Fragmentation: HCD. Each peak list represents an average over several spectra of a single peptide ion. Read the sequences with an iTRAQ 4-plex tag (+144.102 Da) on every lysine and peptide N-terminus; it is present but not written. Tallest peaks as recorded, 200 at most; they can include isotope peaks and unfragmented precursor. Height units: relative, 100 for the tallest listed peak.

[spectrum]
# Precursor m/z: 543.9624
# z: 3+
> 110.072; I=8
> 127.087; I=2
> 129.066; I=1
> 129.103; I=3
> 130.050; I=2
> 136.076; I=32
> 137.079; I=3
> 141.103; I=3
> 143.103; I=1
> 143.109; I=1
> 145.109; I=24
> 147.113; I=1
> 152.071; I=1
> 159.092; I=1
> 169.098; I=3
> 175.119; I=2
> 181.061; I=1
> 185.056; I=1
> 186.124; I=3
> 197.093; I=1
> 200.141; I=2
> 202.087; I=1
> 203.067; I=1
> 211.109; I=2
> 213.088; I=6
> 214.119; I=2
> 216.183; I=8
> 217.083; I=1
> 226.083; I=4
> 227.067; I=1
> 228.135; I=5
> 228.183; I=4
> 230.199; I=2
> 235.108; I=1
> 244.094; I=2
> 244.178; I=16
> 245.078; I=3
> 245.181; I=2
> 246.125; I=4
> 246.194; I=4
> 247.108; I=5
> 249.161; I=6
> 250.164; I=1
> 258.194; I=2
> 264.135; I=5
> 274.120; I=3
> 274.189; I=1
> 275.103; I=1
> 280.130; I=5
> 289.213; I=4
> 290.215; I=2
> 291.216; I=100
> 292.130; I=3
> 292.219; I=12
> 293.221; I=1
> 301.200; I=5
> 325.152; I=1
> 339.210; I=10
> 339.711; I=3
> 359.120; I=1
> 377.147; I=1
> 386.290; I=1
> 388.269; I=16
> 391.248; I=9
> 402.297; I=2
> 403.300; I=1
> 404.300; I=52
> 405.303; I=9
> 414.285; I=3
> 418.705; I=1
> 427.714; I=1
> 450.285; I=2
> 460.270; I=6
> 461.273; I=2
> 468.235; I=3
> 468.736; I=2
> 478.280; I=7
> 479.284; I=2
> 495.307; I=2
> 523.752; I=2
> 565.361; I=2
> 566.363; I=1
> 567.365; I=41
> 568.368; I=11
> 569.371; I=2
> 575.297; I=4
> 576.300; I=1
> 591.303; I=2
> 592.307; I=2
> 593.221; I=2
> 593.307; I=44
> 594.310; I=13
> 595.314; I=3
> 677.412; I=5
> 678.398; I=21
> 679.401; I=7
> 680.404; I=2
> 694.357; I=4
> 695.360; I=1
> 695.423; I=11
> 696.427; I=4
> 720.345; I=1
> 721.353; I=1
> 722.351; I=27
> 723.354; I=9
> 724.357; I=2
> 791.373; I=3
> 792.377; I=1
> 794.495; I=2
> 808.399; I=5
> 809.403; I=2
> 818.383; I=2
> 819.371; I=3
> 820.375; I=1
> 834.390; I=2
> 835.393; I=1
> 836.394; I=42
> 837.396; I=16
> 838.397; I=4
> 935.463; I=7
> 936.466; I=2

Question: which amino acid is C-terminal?
K, that is, lysine.

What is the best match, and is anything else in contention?
#1 VFSDENVQYIK	secure

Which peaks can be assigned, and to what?
136.076 → Imm-Y
137.079 → Imm-Y isotope
145.109 → intact tag
185.056 → int. SD-H2O
186.124 → int. NV-CO
200.141 → int. VQ-CO
203.067 → int. SD
214.119 → int. NV
216.183 → a1
217.083 → int. DE-CO
226.083 → int. EN-H2O
227.067 → int. DE-H2O
228.135 → int. VQ
235.108 → int. FS
244.094 → int. EN
244.178 → b1
245.078 → int. DE
245.181 → b1 isotope
264.135 → int. QY-CO
274.189 → y1-NH3
291.216 → y1
292.130 → int. QY
292.219 → y1 isotope
293.221 → y1 2nd isotope
359.120 → int. DEN
386.290 → y2-H2O
391.248 → b2
404.300 → y2
405.303 → y2 isotope
450.285 → a3
460.270 → b3-H2O
461.273 → b3-H2O isotope
478.280 → b3
479.284 → b3 isotope
567.365 → y3
568.368 → y3 isotope
569.371 → y3 2nd isotope
575.297 → b4-H2O
576.300 → b4-H2O isotope
593.307 → b4
594.310 → b4 isotope
595.314 → b4 2nd isotope
677.412 → y4-H2O
678.398 → y4-NH3
679.401 → y4-NH3 isotope
680.404 → y4-NH3 2nd isotope
694.357 → a5
695.360 → a5 isotope
695.423 → y4
696.427 → y4 isotope
722.351 → b5
723.354 → b5 isotope
724.357 → b5 2nd isotope
794.495 → y5
808.399 → a6
809.403 → a6 isotope
818.383 → b6-H2O
819.371 → b6-NH3
820.375 → b6-NH3 isotope
836.394 → b6
837.396 → b6 isotope
838.397 → b6 2nd isotope
935.463 → b7
936.466 → b7 isotope

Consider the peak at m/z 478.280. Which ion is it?
What appears at m/z 478.280 is b3, namely the first 3 residues (VFS), charge 1+.

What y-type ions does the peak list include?
y1, y2, y3, y4 and y5.

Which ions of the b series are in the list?
b1, b2, b3, b4, b5, b6 and b7.